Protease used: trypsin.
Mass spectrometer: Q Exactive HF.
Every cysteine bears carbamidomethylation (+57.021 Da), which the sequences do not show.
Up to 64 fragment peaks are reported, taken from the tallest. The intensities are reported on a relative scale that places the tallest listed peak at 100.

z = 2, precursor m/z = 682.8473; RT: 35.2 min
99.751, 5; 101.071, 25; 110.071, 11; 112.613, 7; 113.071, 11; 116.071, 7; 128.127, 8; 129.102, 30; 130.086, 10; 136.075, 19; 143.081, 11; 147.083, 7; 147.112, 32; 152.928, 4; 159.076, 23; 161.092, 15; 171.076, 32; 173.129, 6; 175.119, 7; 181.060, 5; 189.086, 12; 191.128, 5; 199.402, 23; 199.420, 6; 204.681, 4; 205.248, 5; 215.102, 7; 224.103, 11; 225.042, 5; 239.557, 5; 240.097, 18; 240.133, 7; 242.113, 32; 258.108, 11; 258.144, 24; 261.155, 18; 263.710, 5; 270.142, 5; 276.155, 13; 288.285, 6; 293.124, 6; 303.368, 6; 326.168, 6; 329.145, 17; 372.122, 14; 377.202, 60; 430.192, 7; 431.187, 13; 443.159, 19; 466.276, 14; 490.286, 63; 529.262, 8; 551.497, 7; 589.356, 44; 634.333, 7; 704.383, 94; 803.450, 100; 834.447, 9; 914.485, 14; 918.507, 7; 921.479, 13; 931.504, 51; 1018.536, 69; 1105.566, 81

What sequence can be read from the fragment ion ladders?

In neutral form, the 2+ precursor at m/z 682.8473 has a mass of 1363.680 Da.

The y ions, taken from the C-terminus, build up from water plus a proton (19.018):
y1 147.112: +128.094 = K
y2 276.155: +129.043 = E
y3 377.202: +101.047 = T
y4 490.286: +113.084 = L/I
y5 589.356: +99.070 = V
y6 704.383: +115.027 = D
y7 803.450: +99.067 = V
y8 931.504: +128.054 = Q
y9 1018.536: +87.032 = S
y10 1105.566: +87.030 = S
MH+ exceeds the last y ion by 259.12, corresponding to a gap that fits K + M (order open)

Together the steps give <259.12>SSQVDVLTEK, with each open stretch written as its mass. L = Leu or Ile.

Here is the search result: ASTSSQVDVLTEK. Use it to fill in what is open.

The gap of 259.12 is AST, calculated 259.117.
Peptide mass: 1363.683 Da (calculated).

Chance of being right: 99%
Interpreted peaks: 101.071 is Q immonium, 129.102 is y1-H2O, 130.086 is y1-NH3, 147.112 is y1, 159.076 is b2, 161.092 is int(ST-CO), 171.076 is int(ST-H2O), 189.086 is int(ST), 215.102 is int(VD), 242.113 is b3-H2O, 258.144 is y2-H2O, 276.155 is y2, 329.145 is b4-H2O, 377.202 is y3, 430.192 is int(SQVD), 490.286 is y4, 589.356 is y5, 704.383 is y6, 803.450 is y7, 914.485 is y8-NH3, 931.504 is y8, 1018.536 is y9, 1105.566 is y10